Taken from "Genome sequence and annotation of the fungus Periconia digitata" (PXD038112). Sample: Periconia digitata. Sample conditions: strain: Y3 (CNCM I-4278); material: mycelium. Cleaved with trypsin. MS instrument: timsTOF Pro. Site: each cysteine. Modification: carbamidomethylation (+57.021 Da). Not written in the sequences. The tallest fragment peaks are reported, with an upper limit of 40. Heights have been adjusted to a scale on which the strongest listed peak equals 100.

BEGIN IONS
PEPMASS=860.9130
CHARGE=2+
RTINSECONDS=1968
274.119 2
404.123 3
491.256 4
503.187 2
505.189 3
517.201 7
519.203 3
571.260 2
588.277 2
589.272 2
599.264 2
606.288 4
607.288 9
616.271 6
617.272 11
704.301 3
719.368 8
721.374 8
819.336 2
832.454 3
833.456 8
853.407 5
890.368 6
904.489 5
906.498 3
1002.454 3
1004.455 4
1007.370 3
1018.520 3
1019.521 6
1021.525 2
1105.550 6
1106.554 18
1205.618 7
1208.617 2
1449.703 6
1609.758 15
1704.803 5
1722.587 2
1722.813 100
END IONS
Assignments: {"491.256": "y4", "606.288": "y5", "719.368": "y6", "832.454": "y7", "1018.520": "y9", "1105.550": "y10", "274.119": "b2", "517.201": "b4", "616.271": "b5", "1002.454": "b9", "588.277": "y5-H2O", "589.272": "y5-NH3"}
Potential peptides:
* ICDQVSDAILDACLK	firm, 99%
PTMs: only the fixed ones | Chemical formula: C71H121N19O26S2 | Precursor mass error: -3.3 ppm | Share of listed intensity explained: 17% | Bonds covered: 8 of 14 | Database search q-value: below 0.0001 | From protein: S-adenosylmethionine synthase (PDIGIT_LOCUS8269, A0A9W4UFV8) | Position in protein: 29-43 | Neutral mass: 1719.811 Da | Order not shown by the fragments: I1-C2, D3-Q4, D7-A8, A12-K15